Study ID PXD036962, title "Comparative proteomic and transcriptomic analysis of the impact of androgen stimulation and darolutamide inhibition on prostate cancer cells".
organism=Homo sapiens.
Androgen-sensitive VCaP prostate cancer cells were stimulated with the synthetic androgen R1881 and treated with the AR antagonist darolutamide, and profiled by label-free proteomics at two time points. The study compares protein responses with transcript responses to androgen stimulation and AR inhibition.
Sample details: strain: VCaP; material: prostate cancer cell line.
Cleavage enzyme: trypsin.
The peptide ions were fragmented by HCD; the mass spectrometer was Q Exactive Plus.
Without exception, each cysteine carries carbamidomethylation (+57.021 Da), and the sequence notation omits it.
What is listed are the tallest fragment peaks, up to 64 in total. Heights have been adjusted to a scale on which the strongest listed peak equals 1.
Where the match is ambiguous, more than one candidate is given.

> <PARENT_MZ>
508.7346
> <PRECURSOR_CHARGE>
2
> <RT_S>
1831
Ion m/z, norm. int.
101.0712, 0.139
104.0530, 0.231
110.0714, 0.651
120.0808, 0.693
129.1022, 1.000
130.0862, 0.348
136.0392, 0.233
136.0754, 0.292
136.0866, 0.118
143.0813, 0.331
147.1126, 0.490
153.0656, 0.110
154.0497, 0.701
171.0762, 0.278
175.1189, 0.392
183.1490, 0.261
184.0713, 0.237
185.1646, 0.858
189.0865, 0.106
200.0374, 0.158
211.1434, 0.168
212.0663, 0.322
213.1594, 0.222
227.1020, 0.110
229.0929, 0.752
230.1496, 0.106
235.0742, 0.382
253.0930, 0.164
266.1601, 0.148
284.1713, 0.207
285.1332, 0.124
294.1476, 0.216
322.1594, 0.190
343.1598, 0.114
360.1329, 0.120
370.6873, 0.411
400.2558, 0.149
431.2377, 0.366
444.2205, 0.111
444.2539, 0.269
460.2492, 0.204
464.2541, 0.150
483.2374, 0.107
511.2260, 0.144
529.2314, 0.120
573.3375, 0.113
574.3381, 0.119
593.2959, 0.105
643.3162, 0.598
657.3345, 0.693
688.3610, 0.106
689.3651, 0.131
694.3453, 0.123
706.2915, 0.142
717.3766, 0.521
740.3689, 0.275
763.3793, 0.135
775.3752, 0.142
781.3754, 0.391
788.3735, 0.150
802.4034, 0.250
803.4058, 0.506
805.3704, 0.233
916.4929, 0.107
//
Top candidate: NNMPEFHK, probability 0.99
Modified residues: none
Chemical formula: C44H65N13O13S
Calculated monoisotopic mass: 1015.4546 Da
Error: +0.1 ppm
Matched intensity: 35%
Cleavages seen: 5 of 7
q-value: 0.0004
Observed mass: 1015.455 Da
Stretches of unproven order: P4-E5
Labelled peaks: 147.1126 (y1), 284.1713 (y2), 431.2377 (y3), 657.3345 (y5), 788.3735 (y6), 229.0929 (b2), 360.1329 (b3), 129.1022 (y1-H2O), 130.0862 (y1-NH3), 266.1601 (y2-H2O), 212.0663 (b2-NH3), 511.2260 (internal PEFH), 104.0530 (imm(M)), 110.0714 (imm(H)), 120.0808 (imm(F))
Apparently also in the isolation window: VLNDINQAK (2+), giving 213.1594 (b2), 460.2492 (y4), 573.3375 (y5), 688.3610 (y6), 802.4034 (y7)